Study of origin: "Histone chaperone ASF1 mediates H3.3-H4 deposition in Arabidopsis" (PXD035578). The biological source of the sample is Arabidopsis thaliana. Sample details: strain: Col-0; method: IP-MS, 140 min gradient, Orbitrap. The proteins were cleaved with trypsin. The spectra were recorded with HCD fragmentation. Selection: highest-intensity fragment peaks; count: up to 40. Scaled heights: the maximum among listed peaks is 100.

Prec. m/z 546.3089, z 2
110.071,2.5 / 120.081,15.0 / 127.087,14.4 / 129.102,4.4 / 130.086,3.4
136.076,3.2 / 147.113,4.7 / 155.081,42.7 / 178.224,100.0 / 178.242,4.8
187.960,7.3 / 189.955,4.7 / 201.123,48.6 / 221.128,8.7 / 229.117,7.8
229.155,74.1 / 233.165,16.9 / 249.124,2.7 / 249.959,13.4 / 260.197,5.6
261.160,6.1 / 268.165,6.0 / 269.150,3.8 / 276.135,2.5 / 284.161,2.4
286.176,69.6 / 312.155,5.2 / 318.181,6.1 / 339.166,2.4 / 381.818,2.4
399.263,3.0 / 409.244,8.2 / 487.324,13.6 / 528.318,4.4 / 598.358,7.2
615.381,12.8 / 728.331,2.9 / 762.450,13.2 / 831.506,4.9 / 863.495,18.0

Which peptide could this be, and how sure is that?
DLTFQGGLLK (99%)

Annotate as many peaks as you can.
120.081 [imm. F], 129.102 [y1-H2O], 130.086 [y1-NH3], 147.113 [y1], 201.123 [a2], 229.117 [b2], 260.197 [y2], 312.155 [b3-H2O], 487.324 [y5], 598.358 [y6-NH3], 615.381 [y6], 762.450 [y7], 863.495 [y8]

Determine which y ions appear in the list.
y1, y2, y5, y6, y7 and y8.